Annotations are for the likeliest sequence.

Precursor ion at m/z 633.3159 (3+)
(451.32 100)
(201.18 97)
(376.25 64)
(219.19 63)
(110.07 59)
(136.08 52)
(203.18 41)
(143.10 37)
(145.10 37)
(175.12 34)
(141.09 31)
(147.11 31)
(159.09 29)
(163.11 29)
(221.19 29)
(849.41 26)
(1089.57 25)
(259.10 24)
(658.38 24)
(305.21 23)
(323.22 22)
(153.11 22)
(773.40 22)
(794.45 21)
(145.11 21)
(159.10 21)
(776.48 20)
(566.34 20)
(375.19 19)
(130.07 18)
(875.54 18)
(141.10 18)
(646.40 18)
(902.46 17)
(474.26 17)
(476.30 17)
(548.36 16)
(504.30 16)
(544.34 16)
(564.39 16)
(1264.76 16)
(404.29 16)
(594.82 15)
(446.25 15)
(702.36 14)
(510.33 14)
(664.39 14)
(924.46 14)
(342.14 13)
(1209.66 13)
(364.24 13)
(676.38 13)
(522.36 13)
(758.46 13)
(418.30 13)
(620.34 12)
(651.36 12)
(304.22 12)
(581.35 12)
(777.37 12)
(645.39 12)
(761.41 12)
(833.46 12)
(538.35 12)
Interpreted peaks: y1 +R = 175.12, y3 +EA = 375.19, y4 +V = 474.26, y6 +AL = 658.38, y7 +D = 773.40, y8 +E = 902.46, b1 +[iTRAQ8plex]-A = 376.25, b2 +Q = 504.30, b5 +ESE = 849.41, b4-18 = 702.36, a2 = 476.30, intact tag = 305.21
Match: [iTRAQ8plex]-AQESEFEDALVEAR (very strong)
Mods: an iTRAQ 8-plex tag on the N-terminus | Chemical formula: C74[13C]7H128N21[15N]O30 | Precursor error: -6.0 ppm | Share of listed intensity explained: 19% | Bonds covered: 9 of 13 | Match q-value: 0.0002 | Measured neutral mass: 1896.926 Da

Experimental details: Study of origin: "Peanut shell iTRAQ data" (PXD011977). The biological material was derived from Arachis hypogaea. Recorded for this sample: run type: fraction series; material: shell; extract: high-pH reversed-phase peptide fraction; itraq channels: mixed treatment conditions. The protease used was trypsin. Run on TripleTOF 5600.